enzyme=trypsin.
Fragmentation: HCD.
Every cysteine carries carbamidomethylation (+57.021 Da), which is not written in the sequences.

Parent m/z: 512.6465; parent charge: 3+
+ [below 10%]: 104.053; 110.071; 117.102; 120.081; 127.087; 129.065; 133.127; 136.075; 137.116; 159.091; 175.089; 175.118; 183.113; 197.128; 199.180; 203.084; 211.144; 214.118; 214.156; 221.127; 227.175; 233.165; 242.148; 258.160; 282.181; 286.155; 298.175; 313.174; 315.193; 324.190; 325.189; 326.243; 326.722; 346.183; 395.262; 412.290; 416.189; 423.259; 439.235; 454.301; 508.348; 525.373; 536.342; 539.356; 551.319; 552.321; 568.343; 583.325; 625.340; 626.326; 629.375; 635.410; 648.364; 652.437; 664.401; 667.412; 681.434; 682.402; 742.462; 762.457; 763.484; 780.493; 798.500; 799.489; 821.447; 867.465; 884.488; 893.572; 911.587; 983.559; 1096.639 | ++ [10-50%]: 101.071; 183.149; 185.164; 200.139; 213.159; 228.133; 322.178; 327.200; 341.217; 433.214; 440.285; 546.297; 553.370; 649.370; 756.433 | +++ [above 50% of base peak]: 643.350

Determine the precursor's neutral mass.
1534.918 Da, from (m/z − 1.00728) × 3.

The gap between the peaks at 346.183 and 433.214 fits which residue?
Gap: 87.031 | Match: serine (S) | Residue mass: 87.032

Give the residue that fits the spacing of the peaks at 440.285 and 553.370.
With a residue mass of 113.084, leucine or isoleucine (L/I) matches the gap of 113.085.

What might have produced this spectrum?
1) LVNILVQLPLSGNR	almost certain, 99%

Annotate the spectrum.
175.12	y1
346.18	y3
433.21	y4
546.30	y5
643.35	y6
322.18	y6^2+
756.43	y7
884.49	y8
983.56	y9
1096.64	y10
213.16	b2
327.20	b3
440.29	b4
553.37	b5
652.44	b6
780.49	b7
893.57	b8
416.19	y4-NH3
625.34	y6-H2O
626.33	y6-NH3
313.17	y6-H2O^2+
867.47	y8-NH3
423.26	b4-NH3
536.34	b5-NH3
635.41	b6-NH3
185.16	a2
412.29	a4
525.37	a5
183.15	int. LP-CO
199.18	int. IL-CO
200.14	int. NI-CO
211.14	int. LP
214.12	int. VN
214.16	int. QL-CO
227.18	int. IL
228.13	int. NI
242.15	int. QL
298.18	int. PLS
326.24	int. ILV
341.22	int. NIL
454.30	int. ILVQ
101.07	imm(Q)

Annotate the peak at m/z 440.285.
Peak m/z 440.285 -> b4: the first 4 residues (LVNI), charge 1+.